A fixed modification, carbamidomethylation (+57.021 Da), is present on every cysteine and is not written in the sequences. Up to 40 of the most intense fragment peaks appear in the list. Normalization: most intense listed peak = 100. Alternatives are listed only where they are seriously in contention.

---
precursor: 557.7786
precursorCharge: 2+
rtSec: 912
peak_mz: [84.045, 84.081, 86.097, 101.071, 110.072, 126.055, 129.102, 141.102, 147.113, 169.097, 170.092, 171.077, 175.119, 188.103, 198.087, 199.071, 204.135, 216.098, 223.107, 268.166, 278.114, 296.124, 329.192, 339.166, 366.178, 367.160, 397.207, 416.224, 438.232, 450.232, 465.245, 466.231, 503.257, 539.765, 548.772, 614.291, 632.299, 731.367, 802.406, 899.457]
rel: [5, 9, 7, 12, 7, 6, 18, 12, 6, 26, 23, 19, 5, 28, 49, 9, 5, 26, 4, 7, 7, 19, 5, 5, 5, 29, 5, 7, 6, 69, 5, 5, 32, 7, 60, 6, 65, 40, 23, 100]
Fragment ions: 175.119 is y1; 329.192 is y3; 416.224 is y4; 503.257 is y5; 632.299 is y6; 731.367 is y7; 802.406 is y8; 899.457 is y9; 450.232 is y9++; 216.098 is b2; 614.291 is y6-H2O; 198.087 is b2-H2O; 199.071 is b2-NH3; 296.124 is b3-NH3; 366.178 is b4-H2O; 367.160 is b4-NH3; 465.245 is b5-H2O; 466.231 is b5-NH3; 101.071 is a1; 188.103 is a2; 548.772 is precursor-H2O++; 141.102 is int. PA-CO; 169.097 is int. PA; 268.166 is int. PAV; 397.207 is int. PAVE; 84.045 is immonium E-H2O
Leading candidate: QSPAVESSGPR (99%)
Matched intensity: 83%

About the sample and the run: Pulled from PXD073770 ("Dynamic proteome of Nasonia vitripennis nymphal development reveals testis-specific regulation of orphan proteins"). The sample material stems from Nasonia vitripennis. Digest: trypsin. Instrument: Q Exactive HF.